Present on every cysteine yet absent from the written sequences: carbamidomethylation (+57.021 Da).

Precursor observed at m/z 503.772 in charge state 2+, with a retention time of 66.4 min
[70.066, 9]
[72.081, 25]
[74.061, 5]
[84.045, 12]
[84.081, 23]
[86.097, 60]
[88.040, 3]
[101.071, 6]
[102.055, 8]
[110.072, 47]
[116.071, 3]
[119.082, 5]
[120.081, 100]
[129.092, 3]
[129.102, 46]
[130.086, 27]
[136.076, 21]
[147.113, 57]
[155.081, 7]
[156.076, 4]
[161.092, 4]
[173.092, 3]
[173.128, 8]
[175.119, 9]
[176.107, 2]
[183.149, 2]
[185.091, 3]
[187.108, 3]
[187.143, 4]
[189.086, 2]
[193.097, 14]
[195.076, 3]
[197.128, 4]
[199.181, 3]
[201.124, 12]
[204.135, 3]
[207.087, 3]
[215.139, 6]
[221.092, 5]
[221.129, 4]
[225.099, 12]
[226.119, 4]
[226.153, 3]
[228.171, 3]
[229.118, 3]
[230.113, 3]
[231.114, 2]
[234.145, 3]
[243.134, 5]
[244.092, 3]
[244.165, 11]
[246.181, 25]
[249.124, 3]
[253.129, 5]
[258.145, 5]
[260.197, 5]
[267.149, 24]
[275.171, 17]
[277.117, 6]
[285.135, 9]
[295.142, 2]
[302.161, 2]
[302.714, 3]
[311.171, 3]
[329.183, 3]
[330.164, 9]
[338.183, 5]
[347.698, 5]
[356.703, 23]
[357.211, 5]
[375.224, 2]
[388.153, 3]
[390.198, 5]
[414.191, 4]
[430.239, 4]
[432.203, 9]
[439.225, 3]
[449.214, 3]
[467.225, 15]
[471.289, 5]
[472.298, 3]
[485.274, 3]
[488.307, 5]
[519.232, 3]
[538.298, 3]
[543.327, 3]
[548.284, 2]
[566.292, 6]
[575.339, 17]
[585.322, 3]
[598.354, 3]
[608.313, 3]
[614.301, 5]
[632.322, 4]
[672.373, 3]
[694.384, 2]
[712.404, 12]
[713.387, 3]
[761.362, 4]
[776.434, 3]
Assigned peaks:
m/z 120.081: F immonium
m/z 86.097: L/I immonium
m/z 147.113: y1+
m/z 110.072: H immonium
m/z 129.102: y1-H2O+
m/z 130.086: y1-NH3+
m/z 246.181: y2+
m/z 72.081: V immonium
m/z 267.149: a2+
m/z 84.081: K-NH3 immonium
m/z 356.703: y6++
m/z 575.339: y5+
m/z 467.225: int HSLE
m/z 225.099: int HS
m/z 712.404: y6+
m/z 201.124: int SL
m/z 84.045: E-H2O immonium
m/z 432.203: b3+
m/z 285.135: int FH
m/z 330.164: int SLE
m/z 102.055: E immonium
m/z 173.128: int SL-CO
m/z 215.139: int LE-CO
m/z 347.698: y6-H2O++
m/z 338.183: int HSL
m/z 243.134: int LE
m/z 488.307: y4+
m/z 357.211: y3-H2O+
m/z 430.239: y7++
m/z 632.322: b5+
m/z 414.191: b3-H2O+
m/z 761.362: b6+
m/z 207.087: int HS-H2O
m/z 228.171: y2-H2O+
m/z 519.232: b4+
m/z 229.118: int EV
m/z 375.224: y3+
m/z 694.384: y6-H2O+
m/z 295.142: b2+
Sequence: FFHSLEVK - 0.99
Theoretical neutral mass: 1005.5284 Da; Matched intensity: 70%; Bond coverage: 7 of 7; Precursor neutral mass: 1005.529 Da; Residues whose order the peaks leave open: none

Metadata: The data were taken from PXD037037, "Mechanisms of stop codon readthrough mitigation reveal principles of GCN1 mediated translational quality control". The study's record names Caenorhabditis elegans and Homo sapiens. Cleaved with trypsin. Setup: Q Exactive HF, HCD.